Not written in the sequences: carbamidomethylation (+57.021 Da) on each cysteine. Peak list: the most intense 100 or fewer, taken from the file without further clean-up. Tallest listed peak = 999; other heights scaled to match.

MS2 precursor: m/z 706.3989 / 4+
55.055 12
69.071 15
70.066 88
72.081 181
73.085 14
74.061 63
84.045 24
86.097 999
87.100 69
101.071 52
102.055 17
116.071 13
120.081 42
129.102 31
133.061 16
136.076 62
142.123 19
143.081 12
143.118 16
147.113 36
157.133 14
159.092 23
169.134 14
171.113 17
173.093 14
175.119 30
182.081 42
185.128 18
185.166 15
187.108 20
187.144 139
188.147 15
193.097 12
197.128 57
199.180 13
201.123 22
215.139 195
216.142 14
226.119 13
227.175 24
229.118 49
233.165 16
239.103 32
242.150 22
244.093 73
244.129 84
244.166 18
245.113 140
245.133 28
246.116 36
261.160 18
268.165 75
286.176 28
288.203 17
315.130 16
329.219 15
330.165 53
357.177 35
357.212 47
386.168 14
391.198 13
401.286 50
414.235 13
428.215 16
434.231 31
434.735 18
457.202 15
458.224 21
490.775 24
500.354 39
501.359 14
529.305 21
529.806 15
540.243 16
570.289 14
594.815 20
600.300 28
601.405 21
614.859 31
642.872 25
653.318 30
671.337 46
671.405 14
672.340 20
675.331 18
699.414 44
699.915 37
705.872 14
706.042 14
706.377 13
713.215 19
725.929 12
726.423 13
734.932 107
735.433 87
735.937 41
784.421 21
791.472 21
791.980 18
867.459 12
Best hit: ITAAGGEALTLDQLALRAPTGSNTVLLR
Estimated probability: 99%
Runners-up: nothing close
Molecular formula: C122H212N36O40; Explained intensity: 78%; Bond coverage: 17 of 27; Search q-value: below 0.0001; Neutral mass: 2821.566 Da
What each peak is:
175.119 → y1
288.203 → y2
401.286 → y3
500.354 → y4
601.405 → y5
529.305 → y10^2
642.872 → y12^2
699.414 → y13^2
734.932 → y14^2
791.472 → y15^2
215.139 → b2
286.176 → b3
357.212 → b4
414.235 → b5
600.300 → b7
671.337 → b8
784.421 → b9
725.929 → y14-H2O^2
726.423 → y14-NH3^2
197.128 → b2-H2O
268.165 → b3-H2O
653.318 → b8-H2O
867.459 → b10-H2O
187.144 → a2
329.219 → a4
143.081 → AA internal
157.133 → AL-CO internal
173.093 → TA internal
185.128 → AL internal
199.180 → LL-CO internal
201.123 → TV internal
226.119 → TAA-H2O internal
227.175 → LL internal
229.118 → LD internal
242.150 → QL internal
244.093 → DQ internal
244.129 → TAA internal
315.130 → AGGE internal
330.165 → TLD internal
357.177 → LDQ internal
428.215 → DQLA internal
457.202 → PTGSN internal
458.224 → TLDQ internal
70.066 → imm P
72.081 → imm V
74.061 → imm T
84.045 → imm E-H2O
86.097 → imm L/I
101.071 → imm Q
102.055 → imm E
73.085 → imm V 13C
87.100 → imm L/I 13C
188.147 → a2 13C
216.142 → b2 13C
245.133 → TAA internal 13C
501.359 → y4 13C
529.806 → y10^2 13C
672.340 → b8 13C
699.915 → y13^2 13C
735.433 → y14^2 13C
735.937 → y14^2 13C2
791.980 → y15^2 13C

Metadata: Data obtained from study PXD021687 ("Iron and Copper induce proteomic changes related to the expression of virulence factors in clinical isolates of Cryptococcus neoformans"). The analysed material came from Cryptococcus neoformans VNI. For digestion, trypsin was used. The mass spectrometer was Q Exactive HF.